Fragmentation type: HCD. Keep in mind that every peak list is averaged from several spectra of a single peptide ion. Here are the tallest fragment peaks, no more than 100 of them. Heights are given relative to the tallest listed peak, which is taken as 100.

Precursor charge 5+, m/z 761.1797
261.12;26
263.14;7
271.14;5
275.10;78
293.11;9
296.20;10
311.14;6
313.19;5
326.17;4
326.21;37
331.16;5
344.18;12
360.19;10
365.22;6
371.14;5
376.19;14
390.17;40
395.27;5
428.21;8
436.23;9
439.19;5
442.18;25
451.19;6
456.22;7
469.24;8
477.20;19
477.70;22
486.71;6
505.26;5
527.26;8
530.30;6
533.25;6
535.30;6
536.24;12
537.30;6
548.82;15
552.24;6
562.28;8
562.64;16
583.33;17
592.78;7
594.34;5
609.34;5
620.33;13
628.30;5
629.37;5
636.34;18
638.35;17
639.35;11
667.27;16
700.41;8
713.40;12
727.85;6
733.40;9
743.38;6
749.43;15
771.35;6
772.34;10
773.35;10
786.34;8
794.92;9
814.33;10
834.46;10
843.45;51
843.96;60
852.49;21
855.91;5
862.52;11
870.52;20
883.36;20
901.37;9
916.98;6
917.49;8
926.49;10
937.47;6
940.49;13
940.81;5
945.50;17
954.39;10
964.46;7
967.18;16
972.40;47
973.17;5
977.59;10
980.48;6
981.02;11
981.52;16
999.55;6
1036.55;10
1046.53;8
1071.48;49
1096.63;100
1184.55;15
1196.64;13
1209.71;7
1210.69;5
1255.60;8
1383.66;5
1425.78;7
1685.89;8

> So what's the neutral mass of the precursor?
Subtract 1.00728 from the m/z and multiply the result by 5: 3800.862 Da.

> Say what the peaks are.
y4 436.23; y5 535.30; y6 636.34; y7 749.43; y8 862.52; y10 1096.63; y10(2+) 548.82; y11 1209.71; y13 1425.78; y13(2+) 713.40; y14(2+) 794.92; y15 1685.89; y15(2+) 843.45; y15(3+) 562.64; y16(2+) 916.98; y17(2+) 945.50; y18(2+) 981.02; y19(2+) 1046.53; b5 552.24; b6 667.27; b7 814.33; b8 901.37; b8(2+) 451.19; b9 972.40; b9(2+) 486.71; b10 1071.48; b10(2+) 536.24; b11 1184.55; b11(2+) 592.78; b12 1255.60; b12(2+) 628.30; b13 1383.66; b14(2+) 727.85; b16(2+) 855.91; y15-18(2+) 834.46; b8-18 883.36; b8-18(2+) 442.18; b9-18 954.39; b9-18(2+) 477.70; a7 786.34; int. PY 261.12; int. AQA 271.14; int. IAQ 313.19; int. QAQQ 456.22; int. PYSE 477.20; y15(2+) iso1 843.96; y16(2+) iso1 917.49; y18(2+) iso1 981.52; y11 iso1 1210.69

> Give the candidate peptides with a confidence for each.
  HLDGEDFSAVIAQAQQMAGFPYSEIPHLITVGFGR - 99%

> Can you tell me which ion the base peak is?
That peak, m/z 1096.63, is y10: the last 10 residues (PHLITVGFGR), charge 1+.

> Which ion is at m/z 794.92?
m/z: 794.92 | Ion: y14(2+) | Description: the last 14 residues (YSEIPHLITVGFGR), charge 2+